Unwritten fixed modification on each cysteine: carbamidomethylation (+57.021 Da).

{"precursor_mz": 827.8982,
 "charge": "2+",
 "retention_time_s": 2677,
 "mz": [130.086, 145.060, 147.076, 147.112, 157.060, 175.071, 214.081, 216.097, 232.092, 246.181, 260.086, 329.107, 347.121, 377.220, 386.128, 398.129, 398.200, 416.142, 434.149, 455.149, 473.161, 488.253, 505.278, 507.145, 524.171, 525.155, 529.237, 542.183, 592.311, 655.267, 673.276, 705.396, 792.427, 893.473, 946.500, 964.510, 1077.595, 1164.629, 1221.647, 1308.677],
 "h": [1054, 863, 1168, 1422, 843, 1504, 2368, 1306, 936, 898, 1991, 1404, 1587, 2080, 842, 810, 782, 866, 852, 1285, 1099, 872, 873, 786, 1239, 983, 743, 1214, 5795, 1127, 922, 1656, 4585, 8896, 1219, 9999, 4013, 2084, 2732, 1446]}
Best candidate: SSGDSGSLATSISQMVK (very strong, 99%)
PTMs: none
Molecular formula: C66H115N19O28S
Explained intensity: 87%
Observed mass: 1653.782 Da
Residues whose order the peaks leave open: none
Matched peaks: 130.086 = y1-NH3, 145.060 = int SG, 147.076 = a2, 147.112 = y1, 157.060 = b2-H2O, 175.071 = b2, 214.081 = b3-H2O, 216.097 = int SQ, 232.092 = b3, 246.181 = y2, 260.086 = int SGD, 329.107 = b4-H2O, 347.121 = b4, 377.220 = y3, 416.142 = b5-H2O, 434.149 = b5, 473.161 = b6-H2O, 488.253 = y4-NH3, 505.278 = y4, 592.311 = y5, 673.276 = b8-H2O, 705.396 = y6, 792.427 = y7, 893.473 = y8, 946.500 = y9-H2O, 964.510 = y9, 1077.595 = y10, 1164.629 = y11, 1221.647 = y12, 1308.677 = y13

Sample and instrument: In terms of species, the sample is from Homo sapiens. The technique used to fragment the peptides was HCD.